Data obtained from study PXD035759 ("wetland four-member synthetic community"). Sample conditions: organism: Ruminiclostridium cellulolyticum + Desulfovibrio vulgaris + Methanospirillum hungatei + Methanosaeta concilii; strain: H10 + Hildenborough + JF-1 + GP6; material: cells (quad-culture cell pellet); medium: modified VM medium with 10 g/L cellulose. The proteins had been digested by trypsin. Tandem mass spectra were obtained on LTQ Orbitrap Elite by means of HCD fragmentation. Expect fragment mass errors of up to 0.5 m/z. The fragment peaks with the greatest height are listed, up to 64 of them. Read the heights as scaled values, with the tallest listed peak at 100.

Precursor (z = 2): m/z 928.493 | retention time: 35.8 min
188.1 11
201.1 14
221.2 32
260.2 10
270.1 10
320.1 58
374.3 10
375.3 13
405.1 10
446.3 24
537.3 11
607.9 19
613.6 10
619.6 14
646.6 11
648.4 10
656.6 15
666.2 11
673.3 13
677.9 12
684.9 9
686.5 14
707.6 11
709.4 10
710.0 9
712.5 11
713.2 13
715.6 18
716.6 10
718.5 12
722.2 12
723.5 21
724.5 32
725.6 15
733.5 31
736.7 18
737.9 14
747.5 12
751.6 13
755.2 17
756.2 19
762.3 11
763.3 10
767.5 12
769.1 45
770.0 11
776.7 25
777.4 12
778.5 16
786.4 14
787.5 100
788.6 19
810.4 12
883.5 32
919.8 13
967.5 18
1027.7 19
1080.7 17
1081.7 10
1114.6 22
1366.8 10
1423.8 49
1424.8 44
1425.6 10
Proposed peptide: YGVIGGTQIDESVYKVK
Chance of being right: 0.99
Modified residues: none; Elemental formula: C84H134N20O27; Calculated monoisotopic mass: 1854.9727 Da; Share of listed intensity explained: 30%; Bond coverage: 10 of 16; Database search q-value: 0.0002; Source protein: UTP--glucose-1-phosphate uridylyltransferase (Ccel_3407, B8I1R0); Measured neutral mass: 1854.971 Da; Stretches of unproven order: Y1-G2, G6-T7, D10-E11, S12-V13, K15-K17
Annotated peaks: b2 221.2, b3 320.1, y3 374.3, y4 537.3, b7 648.4, y13 2+ 712.5, y6 723.5, y14 2+ 769.1, precursor-H2O 2+ 919.8, y8 967.5, y9 1080.7, y9 isotope 1081.7, y12 1366.8, y13 1423.8, y13 isotope 1424.8